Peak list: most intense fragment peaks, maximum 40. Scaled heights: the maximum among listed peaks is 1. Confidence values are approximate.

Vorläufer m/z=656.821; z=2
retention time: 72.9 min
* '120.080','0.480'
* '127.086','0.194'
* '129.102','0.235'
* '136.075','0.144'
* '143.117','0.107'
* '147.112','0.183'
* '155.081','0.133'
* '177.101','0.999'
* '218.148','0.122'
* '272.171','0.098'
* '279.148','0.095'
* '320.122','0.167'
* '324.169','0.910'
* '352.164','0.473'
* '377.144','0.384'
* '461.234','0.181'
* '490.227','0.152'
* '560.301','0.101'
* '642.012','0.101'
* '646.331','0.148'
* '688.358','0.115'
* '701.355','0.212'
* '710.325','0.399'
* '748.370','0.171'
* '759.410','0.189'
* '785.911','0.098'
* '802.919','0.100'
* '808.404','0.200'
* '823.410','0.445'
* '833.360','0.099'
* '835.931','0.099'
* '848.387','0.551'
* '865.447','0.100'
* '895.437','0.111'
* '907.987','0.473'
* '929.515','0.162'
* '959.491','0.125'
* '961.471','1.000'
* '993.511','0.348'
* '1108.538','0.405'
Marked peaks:
* 272.17 = y2 +PR
* 710.33 = y6
* 823.41 = y7 +L
* 993.51 = y9 +GI
* 1108.54 = y10 +D
* 320.12 = b2 +[+57.0215]-FD
* 377.14 = b3 +G
* 490.23 = b4 +I
* 646.33 = y6-CH4SO
* 759.41 = y7-CH4SO
* 929.52 = y9-CH4SO
* 177.10 = a1
* 120.08 = imm F
* 136.08 = imm Y
Call: [+57.0215]-FDGILGM[+15.9949]AYPR (0.75)

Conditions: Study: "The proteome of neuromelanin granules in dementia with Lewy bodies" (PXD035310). The sample analysed here came from Homo sapiens. Digestion was done with trypsin. The mass spectrometer used was Orbitrap Fusion Lumos, with HCD as the fragmentation method.